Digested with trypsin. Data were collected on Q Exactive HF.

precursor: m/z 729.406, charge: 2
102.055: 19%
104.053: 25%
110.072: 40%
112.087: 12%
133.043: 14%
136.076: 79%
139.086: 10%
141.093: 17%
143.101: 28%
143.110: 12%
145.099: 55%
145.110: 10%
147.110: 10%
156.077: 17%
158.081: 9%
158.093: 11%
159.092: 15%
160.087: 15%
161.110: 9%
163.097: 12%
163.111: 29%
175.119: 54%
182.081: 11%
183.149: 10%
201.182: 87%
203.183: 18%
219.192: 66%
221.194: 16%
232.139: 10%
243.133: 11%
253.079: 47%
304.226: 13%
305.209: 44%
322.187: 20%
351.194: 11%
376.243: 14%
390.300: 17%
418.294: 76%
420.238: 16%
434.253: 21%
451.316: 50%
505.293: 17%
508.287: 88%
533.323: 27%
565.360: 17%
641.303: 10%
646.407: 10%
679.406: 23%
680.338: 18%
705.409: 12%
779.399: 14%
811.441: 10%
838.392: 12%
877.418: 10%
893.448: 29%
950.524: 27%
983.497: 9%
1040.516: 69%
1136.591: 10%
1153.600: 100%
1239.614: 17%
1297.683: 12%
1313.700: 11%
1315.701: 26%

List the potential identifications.
(itraq8)-LFNVGDYLGR, probability 0.99

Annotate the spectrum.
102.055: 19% ?
104.053: 25% ?
110.072: 40% ?
112.087: 12% immonium R-NH3
133.043: 14% ?
136.076: 79% immonium Y
139.086: 10% ?
141.093: 17% ?
143.101: 28% ?
143.110: 12% ?
145.099: 55% ?
145.110: 10% ?
147.110: 10% ?
156.077: 17% ?
158.081: 9% ?
158.093: 11% y1-NH3
159.092: 15% ?
160.087: 15% ?
161.110: 9% ?
163.097: 12% ?
163.111: 29% ?
175.119: 54% y1
182.081: 11% ?
183.149: 10% ?
201.182: 87% ?
203.183: 18% ?
219.192: 66% ?
221.194: 16% ?
232.139: 10% y2
243.133: 11% ?
253.079: 47% ?
304.226: 13% ?
305.209: 44% cleaved tag
322.187: 20% ?
351.194: 11% ?
376.243: 14% ?
390.300: 17% a1
418.294: 76% b1
420.238: 16% ?
434.253: 21% ?
451.316: 50% ?
505.293: 17% ?
508.287: 88% y4
533.323: 27% ?
565.360: 17% b2
641.303: 10% ?
646.407: 10% ?
679.406: 23% b3
680.338: 18% y6
705.409: 12% ?
779.399: 14% y7
811.441: 10% ?
838.392: 12% ?
877.418: 10% ?
893.448: 29% y8
950.524: 27% b6
983.497: 9% ?
1040.516: 69% y9
1136.591: 10% ?
1153.600: 100% ?
1239.614: 17% ?
1297.683: 12% ?
1313.700: 11% ?
1315.701: 26% ?

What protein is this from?
Equilibrative nucleoside transporter 3 (C7M84_012905, A0A423SXL2), residues 311 to 320.

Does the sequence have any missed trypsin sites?
Count: 0.